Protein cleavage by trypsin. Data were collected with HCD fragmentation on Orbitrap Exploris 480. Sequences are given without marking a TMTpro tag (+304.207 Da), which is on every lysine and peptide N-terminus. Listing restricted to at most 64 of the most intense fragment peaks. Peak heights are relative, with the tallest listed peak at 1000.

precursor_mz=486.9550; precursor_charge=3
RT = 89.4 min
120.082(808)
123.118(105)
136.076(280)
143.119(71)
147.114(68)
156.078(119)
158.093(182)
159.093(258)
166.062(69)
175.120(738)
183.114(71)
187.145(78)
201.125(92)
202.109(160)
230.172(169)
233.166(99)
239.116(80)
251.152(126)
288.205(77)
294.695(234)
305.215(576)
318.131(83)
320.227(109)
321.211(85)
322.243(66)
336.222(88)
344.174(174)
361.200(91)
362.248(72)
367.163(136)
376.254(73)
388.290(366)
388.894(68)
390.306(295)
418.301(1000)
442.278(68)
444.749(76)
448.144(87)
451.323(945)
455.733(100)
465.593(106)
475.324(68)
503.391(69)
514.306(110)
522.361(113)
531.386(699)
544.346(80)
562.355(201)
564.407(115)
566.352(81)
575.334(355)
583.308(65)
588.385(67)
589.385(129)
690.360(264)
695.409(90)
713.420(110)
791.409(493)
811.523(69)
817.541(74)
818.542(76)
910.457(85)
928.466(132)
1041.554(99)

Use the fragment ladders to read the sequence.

The neutral mass of the precursor (m/z 486.9550, 3+) is 1457.843 Da.

For the y series, read from the C-terminus and start from water plus a proton (19.018):
y1 175.120: +156.102 = R
y2 361.200: +186.080 = W
y4 575.334: +214.134 = possibly L/I + T
y5 690.360: +115.026 = D
y6 791.409: +101.049 = T
y7 928.466: +137.057 = H
y8 1041.554: +113.088 = L/I
Delta mass, final y ion to intact peptide (MH+): 417.30 = L/I with the terminal +304.21

The b-ion series, read from the N-terminus, with a start of 1.007 (one proton):
b1 418.301: +417.294 = L/I with the terminal +304.21
b2 531.386: +113.085 = L/I

These singly charged ions give only part of the sequence: LLHTD<214.134>WR. Each L may be isoleucine.

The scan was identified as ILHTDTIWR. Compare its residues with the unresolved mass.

TI accounts for the 214.134 gap (calc. 214.132).
Its calculated mass is 1457.832 Da, and the precursor gives 1457.843.

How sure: 99%
Ions assigned: 418.301 = b1, 175.120 = y1, 531.386 = b2, 305.215 = cleaved tag, 791.409 = y6, 575.334 = y4, 390.306 = a1, 690.360 = y5, 159.093 = imm. W, 158.093 = y1-NH3, 344.174 = y2-NH3, 928.466 = y7, 251.152 = int LH, 455.733 = y7-H2O²⁺, 1041.554 = y8, 361.200 = y2, 910.457 = y7-H2O, 318.131 = int TDT, 239.116 = int HT, 503.391 = a2